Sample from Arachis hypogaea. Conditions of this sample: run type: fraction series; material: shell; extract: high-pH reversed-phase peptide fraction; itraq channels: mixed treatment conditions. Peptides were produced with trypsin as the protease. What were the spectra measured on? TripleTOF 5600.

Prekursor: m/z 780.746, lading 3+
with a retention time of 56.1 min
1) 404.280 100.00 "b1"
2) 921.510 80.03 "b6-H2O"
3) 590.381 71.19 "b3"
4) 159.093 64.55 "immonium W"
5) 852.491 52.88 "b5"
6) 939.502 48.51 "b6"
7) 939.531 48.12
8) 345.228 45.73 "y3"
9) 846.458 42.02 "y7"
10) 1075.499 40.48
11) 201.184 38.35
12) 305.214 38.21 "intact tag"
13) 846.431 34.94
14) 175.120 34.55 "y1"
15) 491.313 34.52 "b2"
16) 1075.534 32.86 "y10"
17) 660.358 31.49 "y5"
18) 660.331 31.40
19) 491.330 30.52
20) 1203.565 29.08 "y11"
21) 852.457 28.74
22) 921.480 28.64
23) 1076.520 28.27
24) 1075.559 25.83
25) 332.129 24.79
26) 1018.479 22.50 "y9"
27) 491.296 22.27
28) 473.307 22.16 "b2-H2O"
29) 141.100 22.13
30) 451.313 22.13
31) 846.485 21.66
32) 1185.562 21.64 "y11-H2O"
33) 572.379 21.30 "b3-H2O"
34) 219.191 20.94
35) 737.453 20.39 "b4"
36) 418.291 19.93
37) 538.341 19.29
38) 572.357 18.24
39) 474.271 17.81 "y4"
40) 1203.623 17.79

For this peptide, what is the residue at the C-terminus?
R, that is, arginine.

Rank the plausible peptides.
(itraq8)-VSVFDSVVQGGDSVWEGLR (confident, 99%)

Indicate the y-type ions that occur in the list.
y1, y3, y4, y5, y7, y9, y10 and y11.